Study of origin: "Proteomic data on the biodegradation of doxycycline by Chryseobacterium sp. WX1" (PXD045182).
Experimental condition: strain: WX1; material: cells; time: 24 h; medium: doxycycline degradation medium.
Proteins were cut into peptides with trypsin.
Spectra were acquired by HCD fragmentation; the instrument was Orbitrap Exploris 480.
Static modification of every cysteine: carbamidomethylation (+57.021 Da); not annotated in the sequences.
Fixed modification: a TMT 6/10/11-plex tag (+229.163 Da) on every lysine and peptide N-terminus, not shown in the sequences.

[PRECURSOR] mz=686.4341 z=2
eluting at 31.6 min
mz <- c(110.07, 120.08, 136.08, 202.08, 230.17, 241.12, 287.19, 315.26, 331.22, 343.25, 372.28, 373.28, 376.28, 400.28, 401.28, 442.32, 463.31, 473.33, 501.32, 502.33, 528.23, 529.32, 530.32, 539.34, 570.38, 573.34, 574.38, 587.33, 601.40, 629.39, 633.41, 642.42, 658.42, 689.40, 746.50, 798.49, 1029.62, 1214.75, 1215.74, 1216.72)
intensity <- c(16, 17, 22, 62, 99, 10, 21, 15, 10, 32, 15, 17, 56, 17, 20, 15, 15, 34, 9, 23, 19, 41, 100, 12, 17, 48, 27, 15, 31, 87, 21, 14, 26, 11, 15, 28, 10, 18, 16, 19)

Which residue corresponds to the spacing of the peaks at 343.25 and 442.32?
Subtraction gives 99.07, which matches the residue mass of valine (V) (99.07).

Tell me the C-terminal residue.
K (lysine).

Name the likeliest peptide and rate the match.
LVQLDTPK
Posterior probability: 99%

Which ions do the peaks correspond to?
230.17 intact tag, 315.26 a1, 343.25 b1, 376.28 y1, 442.32 b2, 473.33 y2, 570.38 b3, 574.38 y3, 689.40 y4, 798.49 b5, 1029.62 y7

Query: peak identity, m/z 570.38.
The ion b3 accounts for m/z 570.38: the first 3 residues (LVQ), charge 1+.

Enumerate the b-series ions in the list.
b1, b2, b3 and b5.